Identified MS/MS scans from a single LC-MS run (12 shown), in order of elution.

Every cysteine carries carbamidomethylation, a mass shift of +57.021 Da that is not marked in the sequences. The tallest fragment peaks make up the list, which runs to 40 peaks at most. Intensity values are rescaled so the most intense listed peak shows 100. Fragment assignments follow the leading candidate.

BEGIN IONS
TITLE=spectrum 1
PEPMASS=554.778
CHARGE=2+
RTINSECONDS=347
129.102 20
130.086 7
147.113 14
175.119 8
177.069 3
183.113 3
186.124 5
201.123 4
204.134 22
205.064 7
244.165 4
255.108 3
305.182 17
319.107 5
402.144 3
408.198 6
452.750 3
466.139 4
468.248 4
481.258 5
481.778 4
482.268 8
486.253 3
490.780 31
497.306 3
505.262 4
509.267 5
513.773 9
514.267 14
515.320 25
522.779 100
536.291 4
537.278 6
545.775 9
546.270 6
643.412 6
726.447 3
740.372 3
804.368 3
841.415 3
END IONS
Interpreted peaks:
m/z 147.113: y1
m/z 204.134: y2
m/z 305.182: y3
m/z 515.320: y5
m/z 643.412: y6
m/z 452.750: y8 2+
m/z 481.258: y9 2+
m/z 205.064: b2
m/z 319.107: b3
m/z 466.139: b4
m/z 804.368: b7
m/z 129.102: y1-H2O
m/z 130.086: y1-NH3
m/z 186.124: y2-H2O
m/z 497.306: y5-H2O
m/z 726.447: y7-CH4SO
m/z 255.108: b3-CH4SO
m/z 402.144: b4-CH4SO
m/z 740.372: b7-CH4SO
m/z 177.069: a2
m/z 522.779: prec-CH4SO 2+
m/z 545.775: prec-H2O 2+
m/z 546.270: prec-NH3 2+
Best match: M(+15.99)GNM(+15.99)KPLTGK (secure, 99%)
Modified residues: oxidation on M1 and oxidation on M4
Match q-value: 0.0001
Taxon: Marchantia polymorpha
Measured neutral mass: 1107.541 Da

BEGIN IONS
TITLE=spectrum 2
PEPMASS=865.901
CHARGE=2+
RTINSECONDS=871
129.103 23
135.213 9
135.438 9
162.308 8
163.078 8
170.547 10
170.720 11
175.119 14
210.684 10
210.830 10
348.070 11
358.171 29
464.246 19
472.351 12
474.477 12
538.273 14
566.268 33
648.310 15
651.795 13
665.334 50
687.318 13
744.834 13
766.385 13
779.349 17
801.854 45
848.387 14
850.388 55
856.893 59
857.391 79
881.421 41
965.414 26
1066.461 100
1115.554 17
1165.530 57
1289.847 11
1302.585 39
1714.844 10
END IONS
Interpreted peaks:
m/z 175.119: y1
m/z 464.246: y4
m/z 779.349: y7
m/z 850.388: y8
m/z 965.414: y9
m/z 1066.461: y10
m/z 1165.530: y11
m/z 1302.585: y12
m/z 651.795: y12 2+
m/z 687.318: y13 2+
m/z 744.834: y14 2+
m/z 801.854: y15 2+
m/z 358.171: b3
m/z 566.268: b5
m/z 665.334: b6
m/z 766.385: b7
m/z 881.421: b8
m/z 648.310: b6-NH3
m/z 538.273: a5
m/z 856.893: prec-H2O 2+
m/z 857.391: prec-NH3 2+
Best match: KNDAHVTDAGEETTSR (secure, 99%)
Modified residues: none
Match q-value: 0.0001
Measured neutral mass: 1729.787 Da

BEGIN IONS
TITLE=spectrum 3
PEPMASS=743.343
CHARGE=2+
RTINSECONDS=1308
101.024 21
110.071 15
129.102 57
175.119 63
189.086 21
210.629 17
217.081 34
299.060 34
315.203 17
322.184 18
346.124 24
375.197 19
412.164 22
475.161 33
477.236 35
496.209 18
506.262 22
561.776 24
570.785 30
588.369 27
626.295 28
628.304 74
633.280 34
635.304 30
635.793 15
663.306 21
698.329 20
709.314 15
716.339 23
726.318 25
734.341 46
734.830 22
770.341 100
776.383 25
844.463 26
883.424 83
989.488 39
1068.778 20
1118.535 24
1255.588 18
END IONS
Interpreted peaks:
m/z 175.119: y1
m/z 375.197: y3
m/z 633.280: y5
m/z 770.341: y6
m/z 883.424: y7
m/z 506.262: y8 2+
m/z 570.785: y9 2+
m/z 635.304: y10 2+
m/z 217.081: b2
m/z 346.124: b3
m/z 475.161: b4
m/z 716.339: b6
m/z 561.776: y9-H2O 2+
m/z 626.295: y10-H2O 2+
m/z 698.329: b6-H2O
m/z 189.086: a2
m/z 734.341: prec-H2O 2+
m/z 734.830: prec-NH3 2+
m/z 110.071: Imm-H
Best match: SEEEKLHEEAER (secure, 99%)
Modified residues: none
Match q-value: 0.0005
Measured neutral mass: 1484.671 Da

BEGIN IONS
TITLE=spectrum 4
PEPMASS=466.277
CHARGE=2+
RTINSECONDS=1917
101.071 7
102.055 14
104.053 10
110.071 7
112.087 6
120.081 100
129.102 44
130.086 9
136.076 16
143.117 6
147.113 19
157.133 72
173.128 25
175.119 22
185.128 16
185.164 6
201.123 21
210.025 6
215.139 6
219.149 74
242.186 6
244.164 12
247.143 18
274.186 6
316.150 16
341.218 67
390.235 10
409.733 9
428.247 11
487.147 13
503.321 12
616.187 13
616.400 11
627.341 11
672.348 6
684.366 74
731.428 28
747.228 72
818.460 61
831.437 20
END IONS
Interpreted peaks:
m/z 147.113: y1
m/z 390.235: y3
m/z 503.321: y4
m/z 616.400: y5
m/z 731.428: y6
m/z 818.460: y7
m/z 409.733: y7 2+
m/z 201.123: b2
m/z 316.150: b3
m/z 129.102: y1-H2O
m/z 130.086: y1-NH3
m/z 173.128: a2
Best match: ISDILKDK (secure, 99%)
Modified residues: none
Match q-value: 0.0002
Taxon: Marchantia polymorpha
Measured neutral mass: 930.539 Da

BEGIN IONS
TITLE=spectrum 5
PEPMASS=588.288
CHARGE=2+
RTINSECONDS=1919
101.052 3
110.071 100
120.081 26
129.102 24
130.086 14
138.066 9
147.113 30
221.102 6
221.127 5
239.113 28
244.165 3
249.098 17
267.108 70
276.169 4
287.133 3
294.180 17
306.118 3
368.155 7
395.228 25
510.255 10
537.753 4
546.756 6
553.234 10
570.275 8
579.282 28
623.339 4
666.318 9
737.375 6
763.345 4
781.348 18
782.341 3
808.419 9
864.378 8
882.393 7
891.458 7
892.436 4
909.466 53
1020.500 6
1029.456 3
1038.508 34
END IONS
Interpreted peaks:
m/z 147.113: y1
m/z 294.180: y2
m/z 395.228: y3
m/z 510.255: y4
m/z 623.339: y5
m/z 737.375: y6
m/z 808.419: y7
m/z 909.466: y8
m/z 1038.508: y9
m/z 267.108: b2
m/z 368.155: b3
m/z 553.234: b5
m/z 666.318: b6
m/z 781.348: b7
m/z 882.393: b8
m/z 1029.456: b9
m/z 129.102: y1-H2O
m/z 130.086: y1-NH3
m/z 276.169: y2-H2O
m/z 891.458: y8-H2O
m/z 892.436: y8-NH3
m/z 1020.500: y9-H2O
m/z 249.098: b2-H2O
m/z 864.378: b8-H2O
m/z 239.113: a2
m/z 579.282: prec-H2O 2+
m/z 287.133: internal TAN
m/z 110.071: Imm-H
m/z 120.081: Imm-F
Best match: HETANIDTFK (secure, 99%)
Modified residues: none
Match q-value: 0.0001
Measured neutral mass: 1174.561 Da

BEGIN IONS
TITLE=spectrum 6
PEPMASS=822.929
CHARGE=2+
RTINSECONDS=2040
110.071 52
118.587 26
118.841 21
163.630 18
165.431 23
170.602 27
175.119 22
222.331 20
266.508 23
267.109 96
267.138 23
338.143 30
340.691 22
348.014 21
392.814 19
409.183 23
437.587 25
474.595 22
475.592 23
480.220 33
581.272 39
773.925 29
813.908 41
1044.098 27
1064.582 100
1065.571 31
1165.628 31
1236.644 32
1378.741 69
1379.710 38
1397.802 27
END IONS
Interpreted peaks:
m/z 175.119: y1
m/z 1064.582: y10
m/z 1165.628: y11
m/z 1378.741: y14
m/z 267.109: b2
m/z 338.143: b3
m/z 409.183: b4
m/z 480.220: b5
m/z 581.272: b6
m/z 110.071: Imm-H
Best match: HEAAATPQVAQATPPR (probable, 90%)
Modified residues: none
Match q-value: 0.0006
Taxon: Marchantia polymorpha
Measured neutral mass: 1643.843 Da

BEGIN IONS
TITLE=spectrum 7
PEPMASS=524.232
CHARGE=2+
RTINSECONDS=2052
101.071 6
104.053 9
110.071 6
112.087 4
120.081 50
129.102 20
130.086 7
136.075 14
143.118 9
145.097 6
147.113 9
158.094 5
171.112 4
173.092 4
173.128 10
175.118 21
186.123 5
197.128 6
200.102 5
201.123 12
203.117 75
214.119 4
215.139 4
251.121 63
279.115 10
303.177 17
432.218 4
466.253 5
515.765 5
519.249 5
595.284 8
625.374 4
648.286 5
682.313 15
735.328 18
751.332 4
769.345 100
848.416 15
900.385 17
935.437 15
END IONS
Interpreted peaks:
m/z 175.118: y1
m/z 303.177: y2
m/z 432.218: y3
m/z 595.284: y4
m/z 682.313: y5
m/z 769.345: y6
m/z 900.385: y7
m/z 279.115: b2
m/z 158.094: y1-NH3
m/z 751.332: y6-H2O
m/z 251.121: a2
m/z 101.071: Imm-Q
m/z 104.053: Imm-M
m/z 112.087: Imm-R-NH3
m/z 120.081: Imm-F
m/z 136.075: Imm-Y
Best match: FMSSYEQR (secure, 99%)
Modified residues: none
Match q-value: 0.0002
Taxon: Marchantia polymorpha
Measured neutral mass: 1046.449 Da

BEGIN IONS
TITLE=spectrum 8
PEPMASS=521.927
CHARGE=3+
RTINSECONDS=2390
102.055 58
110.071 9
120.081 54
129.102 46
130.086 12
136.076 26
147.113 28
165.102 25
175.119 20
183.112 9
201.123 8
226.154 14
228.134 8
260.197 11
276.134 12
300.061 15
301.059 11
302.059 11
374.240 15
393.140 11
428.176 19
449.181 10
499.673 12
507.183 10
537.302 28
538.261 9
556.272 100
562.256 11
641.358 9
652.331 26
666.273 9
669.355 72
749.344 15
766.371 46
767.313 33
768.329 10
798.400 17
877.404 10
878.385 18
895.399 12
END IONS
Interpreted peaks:
m/z 147.113: y1
m/z 260.197: y2
m/z 374.240: y3
m/z 537.302: y4
m/z 652.331: y5
m/z 766.371: y6
m/z 226.154: b2
m/z 556.272: b5
m/z 669.355: b6
m/z 798.400: b7
m/z 129.102: y1-H2O
m/z 130.086: y1-NH3
m/z 749.344: y6-NH3
m/z 877.404: y7-H2O
m/z 878.385: y7-NH3
m/z 538.261: b5-H2O
m/z 641.358: a6
m/z 228.134: internal NI
m/z 393.140: internal NDY
m/z 428.176: internal PQSD
m/z 507.183: internal NDYN
m/z 102.055: Imm-E
m/z 136.076: Imm-Y
Best match: KPQSDIENDYNIK (secure, 99%)
Modified residues: none
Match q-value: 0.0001
Measured neutral mass: 1562.759 Da

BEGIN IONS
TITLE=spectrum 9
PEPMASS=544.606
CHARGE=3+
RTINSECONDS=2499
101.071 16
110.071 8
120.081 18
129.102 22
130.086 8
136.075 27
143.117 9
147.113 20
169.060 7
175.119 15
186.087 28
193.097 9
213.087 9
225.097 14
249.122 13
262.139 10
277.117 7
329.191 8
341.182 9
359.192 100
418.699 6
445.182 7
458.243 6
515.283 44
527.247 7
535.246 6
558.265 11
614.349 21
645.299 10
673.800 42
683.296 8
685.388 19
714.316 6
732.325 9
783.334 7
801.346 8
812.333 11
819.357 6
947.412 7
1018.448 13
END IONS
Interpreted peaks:
m/z 147.113: y1
m/z 262.139: y2
m/z 359.192: y3
m/z 515.283: y5
m/z 614.349: y6
m/z 685.388: y7
m/z 445.182: b4
m/z 558.265: b5
m/z 645.299: b6
m/z 732.325: b7
m/z 819.357: b8
m/z 947.412: b9
m/z 1018.448: b10
m/z 129.102: y1-H2O
m/z 130.086: y1-NH3
m/z 341.182: y3-H2O
m/z 714.316: b7-H2O
m/z 801.346: b8-H2O
m/z 193.097: a2
m/z 213.087: internal PD
m/z 225.097: internal SH
m/z 101.071: Imm-Q
m/z 110.071: Imm-H
m/z 136.075: Imm-Y
Best match: GYSHLSSSQAVGVPDK (secure, 99%)
Modified residues: none
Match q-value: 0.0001
Measured neutral mass: 1630.796 Da

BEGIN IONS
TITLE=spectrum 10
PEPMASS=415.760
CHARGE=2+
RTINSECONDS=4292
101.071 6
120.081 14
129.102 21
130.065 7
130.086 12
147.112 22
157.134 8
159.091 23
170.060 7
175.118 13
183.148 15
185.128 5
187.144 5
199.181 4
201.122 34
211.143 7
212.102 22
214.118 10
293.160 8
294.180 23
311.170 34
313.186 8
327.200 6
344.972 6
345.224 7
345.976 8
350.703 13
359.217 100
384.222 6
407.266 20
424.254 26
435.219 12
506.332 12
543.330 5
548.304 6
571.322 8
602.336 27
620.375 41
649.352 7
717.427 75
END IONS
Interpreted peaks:
m/z 147.112: y1
m/z 294.180: y2
m/z 407.266: y3
m/z 506.332: y4
m/z 620.375: y5
m/z 717.427: y6
m/z 359.217: y6 2+
m/z 211.143: b2
m/z 424.254: b4
m/z 129.102: y1-H2O
m/z 130.086: y1-NH3
m/z 350.703: y6-NH3 2+
m/z 183.148: a2
m/z 212.102: internal PN
m/z 214.118: internal NV
m/z 311.170: internal PNV
m/z 327.200: internal NVL
m/z 571.322: internal PNVLF
m/z 120.081: Imm-F
Best match: LPNVLFK (secure, 99%)
Modified residues: none
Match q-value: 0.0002
Measured neutral mass: 829.505 Da

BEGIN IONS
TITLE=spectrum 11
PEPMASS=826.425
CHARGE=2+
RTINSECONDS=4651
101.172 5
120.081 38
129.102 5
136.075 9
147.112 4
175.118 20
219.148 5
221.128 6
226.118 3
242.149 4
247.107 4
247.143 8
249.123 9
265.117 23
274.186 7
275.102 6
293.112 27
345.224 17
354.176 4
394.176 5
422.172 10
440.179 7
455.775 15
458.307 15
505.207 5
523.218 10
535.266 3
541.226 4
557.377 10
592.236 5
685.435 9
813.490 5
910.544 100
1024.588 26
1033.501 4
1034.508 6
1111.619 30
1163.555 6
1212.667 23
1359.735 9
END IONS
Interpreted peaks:
m/z 175.118: y1
m/z 274.186: y2
m/z 345.224: y3
m/z 458.307: y4
m/z 557.377: y5
m/z 685.435: y6
m/z 813.490: y7
m/z 910.544: y8
m/z 455.775: y8 2+
m/z 1024.588: y9
m/z 1111.619: y10
m/z 1212.667: y11
m/z 1359.735: y12
m/z 293.112: b2
m/z 440.179: b3
m/z 541.226: b4
m/z 275.102: b2-H2O
m/z 422.172: b3-H2O
m/z 523.218: b4-H2O
m/z 265.117: a2
m/z 221.128: internal FT-CO
m/z 226.118: internal PQ
m/z 249.123: internal FT
m/z 354.176: internal PQQ
m/z 120.081: Imm-F
m/z 136.075: Imm-Y
Best match: EYFTSNPQQVLAVR (secure, 99%)
Modified residues: none
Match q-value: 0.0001
Measured neutral mass: 1650.835 Da

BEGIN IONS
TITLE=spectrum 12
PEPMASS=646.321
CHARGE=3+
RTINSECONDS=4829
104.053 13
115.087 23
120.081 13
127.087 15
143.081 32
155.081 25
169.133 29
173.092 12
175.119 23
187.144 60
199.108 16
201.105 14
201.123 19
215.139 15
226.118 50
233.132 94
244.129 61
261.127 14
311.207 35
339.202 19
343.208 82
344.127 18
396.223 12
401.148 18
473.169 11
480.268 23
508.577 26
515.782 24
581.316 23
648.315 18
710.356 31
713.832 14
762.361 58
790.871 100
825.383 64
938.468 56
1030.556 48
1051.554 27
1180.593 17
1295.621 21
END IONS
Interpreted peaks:
m/z 175.119: y1
m/z 343.208: y3
m/z 480.268: y4
m/z 581.316: y5
m/z 710.356: y6
m/z 825.383: y7
m/z 938.468: y8
m/z 1051.554: y9
m/z 1180.593: y10
m/z 1295.621: y11
m/z 648.315: y11 2+
m/z 713.832: y12 2+
m/z 762.361: y13 2+
m/z 790.871: y14 2+
m/z 143.081: b2
m/z 244.129: b3
m/z 226.118: b3-H2O
m/z 339.202: b4-H2O
m/z 396.223: b5-H2O
m/z 115.087: a2
m/z 127.087: internal GP-CO
m/z 155.081: internal GP
m/z 173.092: internal AT
m/z 187.144: internal TI-CO
m/z 215.139: internal TI
m/z 344.127: internal PMD
m/z 401.148: internal GPMD
m/z 473.169: internal PMDE
m/z 104.053: Imm-M
Best match: AATIGPMDELLDETHPAR (secure, 99%)
Modified residues: none
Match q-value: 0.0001
Taxon: Marchantia polymorpha
Measured neutral mass: 1935.941 Da

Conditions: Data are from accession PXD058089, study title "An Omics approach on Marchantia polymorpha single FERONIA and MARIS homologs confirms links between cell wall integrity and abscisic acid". The sample under study is from Marchantia polymorpha. Experimental condition: run type: fraction series; material: thallus with rhizoids; pooled conditions: Tak-1, Tak-2, Mpfer-1, Mpmri-1; extract: strong cation exchange fractionation; fraction: SCX fraction 7. Cleavage enzyme: trypsin. The spectra come from Q Exactive Plus, and fragmentation was by HCD.